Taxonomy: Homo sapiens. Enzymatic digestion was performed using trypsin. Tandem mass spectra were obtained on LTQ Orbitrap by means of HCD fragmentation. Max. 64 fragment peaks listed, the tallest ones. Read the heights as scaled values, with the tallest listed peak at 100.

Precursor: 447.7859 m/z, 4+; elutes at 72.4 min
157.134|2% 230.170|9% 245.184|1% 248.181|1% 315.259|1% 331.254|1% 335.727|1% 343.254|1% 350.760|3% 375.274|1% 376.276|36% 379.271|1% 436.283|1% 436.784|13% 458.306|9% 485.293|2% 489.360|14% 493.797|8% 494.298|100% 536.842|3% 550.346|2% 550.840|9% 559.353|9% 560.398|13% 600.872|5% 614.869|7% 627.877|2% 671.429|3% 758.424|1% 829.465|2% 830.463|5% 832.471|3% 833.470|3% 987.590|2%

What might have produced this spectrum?
[TMT6plex]-LK[TMT6plex]GDDLQAIK[TMT6plex]
How sure: 99%
Other candidates: none found

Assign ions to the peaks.
494.298: b5 2+, 376.276: y1, 489.360: y2, 436.784: b4 2+, 560.398: y3, 230.170: tag ion, 550.840: b6 2+, 614.869: b7 2+, 350.760: b2 2+, 671.429: y4-NH3, 987.590: b5, 485.293: b5-H2O 2+, 379.271: b3 2+, 343.254: b1, 245.184: y2 2+, 315.259: a1

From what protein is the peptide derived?
Heterogeneous nuclear ribonucleoprotein C-like 1 (HNRNPCL1, O60812), residues 175 to 184; number of other genes with the same peptide: 3.

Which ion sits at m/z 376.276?
That peak, m/z 376.276, is y1: the last residue (K), charge 1+.

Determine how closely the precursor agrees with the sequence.
Since the calculated m/z is 447.7854, the error works out to +1.1 ppm.

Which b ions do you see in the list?
b1, b2, b3, b4, b5, b6 and b7.